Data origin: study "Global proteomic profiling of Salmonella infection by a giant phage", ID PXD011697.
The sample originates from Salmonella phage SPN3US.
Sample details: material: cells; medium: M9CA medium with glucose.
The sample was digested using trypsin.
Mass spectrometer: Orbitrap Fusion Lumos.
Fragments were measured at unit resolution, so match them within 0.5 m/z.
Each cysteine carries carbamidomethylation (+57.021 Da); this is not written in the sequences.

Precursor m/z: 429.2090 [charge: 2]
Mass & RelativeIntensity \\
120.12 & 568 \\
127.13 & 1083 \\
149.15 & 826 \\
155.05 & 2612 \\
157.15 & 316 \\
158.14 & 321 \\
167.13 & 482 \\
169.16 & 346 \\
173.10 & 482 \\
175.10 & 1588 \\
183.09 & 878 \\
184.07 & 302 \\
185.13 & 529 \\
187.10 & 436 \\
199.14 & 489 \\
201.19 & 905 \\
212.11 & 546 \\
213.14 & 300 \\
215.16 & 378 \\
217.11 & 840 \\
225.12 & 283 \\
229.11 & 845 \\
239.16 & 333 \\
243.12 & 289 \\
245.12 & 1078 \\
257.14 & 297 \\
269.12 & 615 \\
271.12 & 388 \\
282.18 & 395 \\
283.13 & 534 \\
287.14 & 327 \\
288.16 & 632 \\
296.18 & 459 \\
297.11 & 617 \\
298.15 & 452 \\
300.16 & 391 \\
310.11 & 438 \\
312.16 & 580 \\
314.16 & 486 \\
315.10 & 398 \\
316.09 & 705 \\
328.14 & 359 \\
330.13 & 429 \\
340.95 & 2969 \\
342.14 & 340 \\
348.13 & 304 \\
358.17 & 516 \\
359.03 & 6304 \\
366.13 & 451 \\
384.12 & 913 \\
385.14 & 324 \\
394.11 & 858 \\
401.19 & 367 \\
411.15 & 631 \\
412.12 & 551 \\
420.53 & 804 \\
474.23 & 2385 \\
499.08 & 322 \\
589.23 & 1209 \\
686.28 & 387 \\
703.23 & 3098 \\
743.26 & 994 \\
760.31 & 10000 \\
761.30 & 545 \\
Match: PGNDDAIR
Match probability: 0.99
Alternative assignments: -
PTMs: none | Elemental formula: C34H56N12O14 | Monoisotopic mass: 856.4039 Da | Explained intensity: 58% | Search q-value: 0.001 | Neutral mass: 856.403 Da
Labelled peaks: y1 at 175.10, y2 at 288.16, y3 at 359.03, y4 at 474.23, y5 at 589.23, y6 at 703.23, y7 at 760.31, b2 at 155.05, b3 at 269.12, b4 at 384.12, b5 at 499.08, y1-H2O at 157.15, y1-NH3 at 158.14, y2-NH3 at 271.12, y6-NH3 at 686.28, y7-NH3 at 743.26, b4-H2O at 366.13, a2 at 127.13, b4+i at 385.14, y7+i at 761.30